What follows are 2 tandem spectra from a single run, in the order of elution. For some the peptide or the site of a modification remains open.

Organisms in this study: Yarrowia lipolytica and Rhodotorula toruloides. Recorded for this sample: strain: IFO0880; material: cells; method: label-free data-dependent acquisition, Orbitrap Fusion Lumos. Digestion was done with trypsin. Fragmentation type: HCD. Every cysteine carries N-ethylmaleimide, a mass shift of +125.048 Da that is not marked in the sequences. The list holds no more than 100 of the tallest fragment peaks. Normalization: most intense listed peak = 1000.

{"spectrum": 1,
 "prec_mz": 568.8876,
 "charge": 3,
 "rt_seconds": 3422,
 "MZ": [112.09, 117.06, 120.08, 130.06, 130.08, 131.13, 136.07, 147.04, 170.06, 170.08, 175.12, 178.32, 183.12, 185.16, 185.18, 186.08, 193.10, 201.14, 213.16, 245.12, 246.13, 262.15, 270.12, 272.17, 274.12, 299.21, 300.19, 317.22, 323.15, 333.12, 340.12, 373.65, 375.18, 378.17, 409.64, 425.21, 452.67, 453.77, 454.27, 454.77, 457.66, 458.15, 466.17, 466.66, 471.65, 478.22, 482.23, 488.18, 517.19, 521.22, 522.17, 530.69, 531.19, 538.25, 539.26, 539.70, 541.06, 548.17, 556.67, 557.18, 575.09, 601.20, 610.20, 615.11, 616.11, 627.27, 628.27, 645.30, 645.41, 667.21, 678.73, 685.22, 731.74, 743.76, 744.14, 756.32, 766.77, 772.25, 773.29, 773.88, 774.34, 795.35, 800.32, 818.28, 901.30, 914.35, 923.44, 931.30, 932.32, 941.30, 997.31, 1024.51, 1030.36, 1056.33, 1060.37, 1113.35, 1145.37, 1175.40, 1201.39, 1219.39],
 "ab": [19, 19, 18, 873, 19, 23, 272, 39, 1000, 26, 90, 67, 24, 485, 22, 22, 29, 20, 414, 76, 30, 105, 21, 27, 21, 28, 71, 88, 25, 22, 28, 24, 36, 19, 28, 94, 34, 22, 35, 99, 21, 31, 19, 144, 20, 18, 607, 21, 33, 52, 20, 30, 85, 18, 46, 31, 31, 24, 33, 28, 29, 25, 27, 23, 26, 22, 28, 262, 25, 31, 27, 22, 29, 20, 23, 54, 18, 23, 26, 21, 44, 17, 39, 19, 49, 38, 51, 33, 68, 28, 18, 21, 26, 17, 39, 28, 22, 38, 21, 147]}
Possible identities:
* LVSWYDNEYGYSR plus an iron(III) ion in place of three protons (+52.911 Da), site not determined - 90%
Assigned peaks: 112.09 immonium R-NH3, 136.07 immonium Y, 175.12 y_1, 185.16 a_2, 213.16 b_2, 245.12 y_2-NH3, 262.15 y_2, 274.12 int SW, 300.19 b_3, 323.15 y_5²⁺, 425.21 y_3, 482.23 y_4, 575.09 int YD(fe)NE, 601.20 y_9-H2O²⁺, 610.20 y_9²⁺, 628.27 y_5-NH3, 645.30 y_5, 756.32 y_6-H2O, 774.34 y_6, 931.30 b_7, 1056.33 y_8, 1060.37 b_8, 1219.39 y_9

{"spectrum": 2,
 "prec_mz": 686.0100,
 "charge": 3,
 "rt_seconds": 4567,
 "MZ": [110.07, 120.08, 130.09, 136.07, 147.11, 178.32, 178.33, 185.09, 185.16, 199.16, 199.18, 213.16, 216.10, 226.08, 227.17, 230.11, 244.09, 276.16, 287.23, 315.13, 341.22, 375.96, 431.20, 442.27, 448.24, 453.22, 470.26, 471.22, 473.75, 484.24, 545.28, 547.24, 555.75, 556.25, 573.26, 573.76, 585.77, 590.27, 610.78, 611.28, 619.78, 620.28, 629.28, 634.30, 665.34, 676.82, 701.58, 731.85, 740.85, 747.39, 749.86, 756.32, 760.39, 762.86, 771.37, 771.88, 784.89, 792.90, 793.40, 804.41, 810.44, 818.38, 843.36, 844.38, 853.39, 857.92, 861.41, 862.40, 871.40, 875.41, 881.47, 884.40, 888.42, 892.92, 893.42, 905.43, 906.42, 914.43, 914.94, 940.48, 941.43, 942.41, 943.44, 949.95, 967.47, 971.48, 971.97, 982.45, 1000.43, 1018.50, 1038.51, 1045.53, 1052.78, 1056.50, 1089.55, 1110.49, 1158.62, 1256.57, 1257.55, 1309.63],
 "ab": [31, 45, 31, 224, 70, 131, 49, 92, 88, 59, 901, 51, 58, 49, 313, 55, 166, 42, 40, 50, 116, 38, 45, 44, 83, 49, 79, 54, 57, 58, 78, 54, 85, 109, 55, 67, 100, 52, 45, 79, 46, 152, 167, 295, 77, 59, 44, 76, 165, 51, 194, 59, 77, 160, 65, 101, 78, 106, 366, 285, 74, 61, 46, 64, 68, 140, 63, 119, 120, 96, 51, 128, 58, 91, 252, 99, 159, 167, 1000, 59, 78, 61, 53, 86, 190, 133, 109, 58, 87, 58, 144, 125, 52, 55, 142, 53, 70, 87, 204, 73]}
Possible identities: unassigned